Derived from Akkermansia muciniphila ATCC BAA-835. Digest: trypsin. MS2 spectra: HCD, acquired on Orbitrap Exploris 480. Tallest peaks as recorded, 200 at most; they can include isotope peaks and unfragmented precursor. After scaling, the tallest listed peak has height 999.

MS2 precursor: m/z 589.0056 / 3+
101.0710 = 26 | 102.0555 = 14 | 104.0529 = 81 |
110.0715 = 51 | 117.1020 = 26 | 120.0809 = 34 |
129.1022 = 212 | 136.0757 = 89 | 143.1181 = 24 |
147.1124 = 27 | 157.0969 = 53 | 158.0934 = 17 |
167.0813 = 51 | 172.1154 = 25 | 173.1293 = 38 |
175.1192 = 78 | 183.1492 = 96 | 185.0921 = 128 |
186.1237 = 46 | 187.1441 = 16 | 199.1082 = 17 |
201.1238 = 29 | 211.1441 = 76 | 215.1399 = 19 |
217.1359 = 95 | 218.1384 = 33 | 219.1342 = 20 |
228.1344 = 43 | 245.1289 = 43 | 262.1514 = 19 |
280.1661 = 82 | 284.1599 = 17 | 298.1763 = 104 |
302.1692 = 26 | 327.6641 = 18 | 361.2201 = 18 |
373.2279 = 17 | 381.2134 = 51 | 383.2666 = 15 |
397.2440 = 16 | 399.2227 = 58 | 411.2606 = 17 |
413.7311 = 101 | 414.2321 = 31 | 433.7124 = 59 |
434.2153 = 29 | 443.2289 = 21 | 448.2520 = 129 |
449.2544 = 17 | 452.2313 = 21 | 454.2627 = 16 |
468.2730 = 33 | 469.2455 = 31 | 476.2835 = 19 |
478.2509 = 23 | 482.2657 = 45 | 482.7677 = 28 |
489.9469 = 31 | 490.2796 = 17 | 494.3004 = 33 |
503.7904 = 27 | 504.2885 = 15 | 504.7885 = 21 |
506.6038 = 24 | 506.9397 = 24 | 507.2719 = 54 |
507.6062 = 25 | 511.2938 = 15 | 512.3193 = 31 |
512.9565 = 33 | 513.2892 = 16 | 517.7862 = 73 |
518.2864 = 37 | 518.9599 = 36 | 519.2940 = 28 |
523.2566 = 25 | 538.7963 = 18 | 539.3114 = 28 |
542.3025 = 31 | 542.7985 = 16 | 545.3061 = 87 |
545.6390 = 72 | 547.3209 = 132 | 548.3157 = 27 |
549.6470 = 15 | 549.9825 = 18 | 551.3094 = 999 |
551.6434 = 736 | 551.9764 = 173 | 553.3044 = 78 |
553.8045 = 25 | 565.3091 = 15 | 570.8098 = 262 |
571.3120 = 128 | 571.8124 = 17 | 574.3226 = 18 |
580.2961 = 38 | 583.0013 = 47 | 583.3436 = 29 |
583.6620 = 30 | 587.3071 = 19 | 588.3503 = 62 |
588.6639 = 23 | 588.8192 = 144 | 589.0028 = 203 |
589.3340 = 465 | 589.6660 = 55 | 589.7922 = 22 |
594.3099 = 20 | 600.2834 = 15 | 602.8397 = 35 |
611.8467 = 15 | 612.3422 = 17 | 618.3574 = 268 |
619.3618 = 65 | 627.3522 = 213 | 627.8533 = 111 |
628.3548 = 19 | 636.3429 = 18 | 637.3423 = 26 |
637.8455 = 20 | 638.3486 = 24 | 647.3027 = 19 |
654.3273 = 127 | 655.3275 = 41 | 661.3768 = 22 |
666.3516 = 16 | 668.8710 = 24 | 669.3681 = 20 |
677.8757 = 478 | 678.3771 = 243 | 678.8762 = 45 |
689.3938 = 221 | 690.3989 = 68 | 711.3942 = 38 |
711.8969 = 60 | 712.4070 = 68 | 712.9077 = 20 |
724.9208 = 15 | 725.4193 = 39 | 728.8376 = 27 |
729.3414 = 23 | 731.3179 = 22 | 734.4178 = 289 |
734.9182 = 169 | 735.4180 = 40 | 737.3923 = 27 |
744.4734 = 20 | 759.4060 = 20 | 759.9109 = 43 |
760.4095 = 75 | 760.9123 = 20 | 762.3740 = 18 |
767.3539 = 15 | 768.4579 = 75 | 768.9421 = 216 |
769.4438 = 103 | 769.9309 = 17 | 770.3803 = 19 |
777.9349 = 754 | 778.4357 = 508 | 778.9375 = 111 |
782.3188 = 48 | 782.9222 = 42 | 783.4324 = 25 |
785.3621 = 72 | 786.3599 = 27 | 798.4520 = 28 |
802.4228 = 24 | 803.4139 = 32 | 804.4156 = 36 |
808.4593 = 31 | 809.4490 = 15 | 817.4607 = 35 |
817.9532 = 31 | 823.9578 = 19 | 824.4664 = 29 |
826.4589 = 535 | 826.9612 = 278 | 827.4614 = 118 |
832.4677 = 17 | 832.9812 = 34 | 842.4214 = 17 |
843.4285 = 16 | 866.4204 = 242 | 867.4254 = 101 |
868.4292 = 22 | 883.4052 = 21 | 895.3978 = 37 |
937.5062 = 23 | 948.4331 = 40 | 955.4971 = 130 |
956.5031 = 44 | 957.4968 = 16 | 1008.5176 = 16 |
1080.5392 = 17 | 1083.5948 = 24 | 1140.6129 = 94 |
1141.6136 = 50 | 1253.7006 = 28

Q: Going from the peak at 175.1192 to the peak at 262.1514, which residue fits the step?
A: The residue matching the gap of 87.0322 is serine (S), residue mass 87.0320.

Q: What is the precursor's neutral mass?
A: Evaluating 3 × (m/z − 1.00728) gives 1763.995 Da.

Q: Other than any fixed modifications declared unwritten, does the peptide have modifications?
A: No modifications to list.

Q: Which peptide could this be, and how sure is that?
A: IPSLTLGKEHAAVSVSR
Est. probability: 99%

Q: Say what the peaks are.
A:
| m/z | ion |
|---|---|
| 175.1192 | y1 |
| 262.1514 | y2 |
| 361.2201 | y3 |
| 448.2520 | y4 |
| 547.3209 | y5 |
| 618.3574 | y6 |
| 689.3938 | y7 |
| 826.4589 | y8 |
| 413.7311 | y8++ |
| 955.4971 | y9 |
| 478.2509 | y9++ |
| 1083.5948 | y10 |
| 542.3025 | y10++ |
| 1140.6129 | y11 |
| 570.8098 | y11++ |
| 1253.7006 | y12 |
| 627.3522 | y12++ |
| 677.8757 | y13++ |
| 734.4178 | y14++ |
| 489.9469 | y14+++ |
| 777.9349 | y15++ |
| 518.9599 | y15+++ |
| 551.3094 | y16+++ |
| 211.1441 | b2 |
| 298.1763 | b3 |
| 411.2606 | b4 |
| 574.3226 | b11++ |
| 158.0934 | y1-NH3 |
| 469.2455 | y9-H2O++ |
| 668.8710 | y13-H2O++ |
| 725.4193 | y14-H2O++ |
| 817.4607 | y16-H2O++ |
| 280.1661 | b3-H2O |
| 494.3004 | b5-H2O |
| 397.2440 | b8-NH3++ |
| 183.1492 | a2 |
| 383.2666 | a4 |
| 583.0013 | precursor-H2O+++ |
| 589.0028 | precursor+++ |
| 157.0969 | internal-PS-CO |
| 167.0813 | internal-PS-H2O |
| 173.1293 | internal-SL-CO |
| 185.0921 | internal-PS |
| 186.1237 | internal-GK |
| 187.1441 | internal-LT-CO |
| 201.1238 | internal-SL |
| 215.1399 | internal-LT |
| 284.1599 | internal-SLT-H2O |
| 302.1692 | internal-SLT |
| 399.2227 | internal-PSLT |
| 102.0555 | imm E |
| 110.0715 | imm H |
| 414.2321 | y8++ 13C |
| 449.2544 | y4 13C |
| 490.2796 | y14+++ 13C |
| 519.2940 | y15+++ 13C |
| 551.6434 | y16+++ 13C |
| 551.9764 | y16+++ 13C2 |
| 571.3120 | y11++ 13C |
| 571.8124 | y11++ 13C2 |
| 619.3618 | y6 13C |
| 627.8533 | y12++ 13C |
| 628.3548 | y12++ 13C2 |
| 669.3681 | y13-H2O++ 13C |
| 678.3771 | y13++ 13C |
| 678.8762 | y13++ 13C2 |
| 690.3989 | y7 13C |
| 734.9182 | y14++ 13C |
| 735.4180 | y14++ 13C2 |
| 778.4357 | y15++ 13C |
| 778.9375 | y15++ 13C2 |
| 827.4614 | y8 13C |
| 956.5031 | y9 13C |
| 1141.6136 | y11 13C |